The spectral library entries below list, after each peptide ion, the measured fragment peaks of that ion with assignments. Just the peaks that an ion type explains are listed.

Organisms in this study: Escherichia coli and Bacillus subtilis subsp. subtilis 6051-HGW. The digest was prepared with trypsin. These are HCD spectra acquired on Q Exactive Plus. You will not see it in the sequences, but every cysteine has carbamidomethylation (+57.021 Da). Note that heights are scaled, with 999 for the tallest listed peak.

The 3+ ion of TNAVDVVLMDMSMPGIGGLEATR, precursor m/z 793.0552
175.118 | 72 = y1; 213.158 | 29 = VL internal;
216.097 | 78 = b2; 243.133 | 60 = LE internal;
287.134 | 111 = b3; 325.186 | 27 = PGIG internal;
347.205 | 34 = y3; 360.157 | 33 = LMD internal;
386.203 | 59 = b4; 459.225 | 81 = VLMD internal;
476.244 | 29 = y4; 485.767 | 398 = y10(2+);
501.230 | 31 = b5; 600.302 | 86 = b6;
646.349 | 94 = y6; 682.342 | 28 = b7-17;
699.363 | 124 = b7; 703.369 | 382 = y7;
795.424 | 29 = b8-17; 812.453 | 82 = b8;
816.453 | 64 = y8; 873.477 | 131 = y9;
970.527 | 999 = y10; 1058.514 | 66 = b10;
1101.574 | 34 = y11; 1188.600 | 57 = y12
Confidence: near certain

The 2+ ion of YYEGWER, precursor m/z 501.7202
84.045 | 61 = E-18 immonium; 102.056 | 52 = E immonium;
136.076 | 999 = Y immonium; 175.119 | 156 = y1;
299.138 | 532 = a2; 327.134 | 43 = b2;
547.259 | 179 = y4; 676.301 | 321 = y5
Confidence: very likely